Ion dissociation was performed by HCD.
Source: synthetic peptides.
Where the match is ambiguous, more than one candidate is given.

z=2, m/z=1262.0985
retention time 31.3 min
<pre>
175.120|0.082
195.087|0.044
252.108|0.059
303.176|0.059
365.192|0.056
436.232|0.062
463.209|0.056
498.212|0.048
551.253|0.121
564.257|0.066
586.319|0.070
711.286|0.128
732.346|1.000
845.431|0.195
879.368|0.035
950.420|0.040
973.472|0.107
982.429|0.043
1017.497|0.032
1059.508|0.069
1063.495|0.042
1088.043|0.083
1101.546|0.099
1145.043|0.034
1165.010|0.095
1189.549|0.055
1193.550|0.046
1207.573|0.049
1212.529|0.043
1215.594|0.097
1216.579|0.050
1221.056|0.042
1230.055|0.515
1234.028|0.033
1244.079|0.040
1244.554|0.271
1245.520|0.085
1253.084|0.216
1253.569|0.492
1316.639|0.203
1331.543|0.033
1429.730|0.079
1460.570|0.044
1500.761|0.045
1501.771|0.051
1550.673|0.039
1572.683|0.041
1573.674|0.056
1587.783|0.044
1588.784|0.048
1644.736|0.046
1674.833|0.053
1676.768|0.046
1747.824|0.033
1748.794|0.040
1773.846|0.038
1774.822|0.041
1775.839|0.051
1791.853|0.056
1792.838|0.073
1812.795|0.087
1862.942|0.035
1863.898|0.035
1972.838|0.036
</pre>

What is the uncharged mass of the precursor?
2522.182 Da, i.e. (m/z − 1.00728) × 2.

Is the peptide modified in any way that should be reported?
Yes (carbamidomethylation on C22).

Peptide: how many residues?
Its length is 25 residues.

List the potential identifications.
FSNGPASSTSSALTNQQLPATC[+57.0215]GAR
Certainty: confident

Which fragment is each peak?
732.346 (y7) | 1253.569 (precursor-NH3++) | 1253.084 (precursor-H2O++) | 1316.639 (y12) | 845.431 (y8) | 973.472 (y9) | 1101.546 (y10) | 1215.594 (y11) | 1088.043 (y22++) | 175.120 (y1) | 1429.730 (y13) | 1059.508 (y21++) | 564.257 (y5) | 303.176 (y3) | 463.209 (y4) | 1791.853 (b18) | 1189.549 (b13-H2O) | 1674.833 (y16) | 1501.771 (y14 isotope) | 1775.839 (y17) | 1207.573 (b13) | 1588.784 (y15 isotope) | 1500.761 (y14) | 1587.783 (y15) | 1774.822 (b18-NH3) | 1773.846 (b18-H2O) | 1145.043 (y23++)

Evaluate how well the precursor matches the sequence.
Error in ppm: +0.2 (calculated m/z 1262.0983).

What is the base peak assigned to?
Assignment for m/z 732.346: y7, i.e. the last 7 residues (PATCGAR), charge 1+.

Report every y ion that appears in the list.
y1, y3, y4, y5, y7, y8, y9, y10, y11, y12, y13, y14, y15, y16, y17, y21, y22 and y23.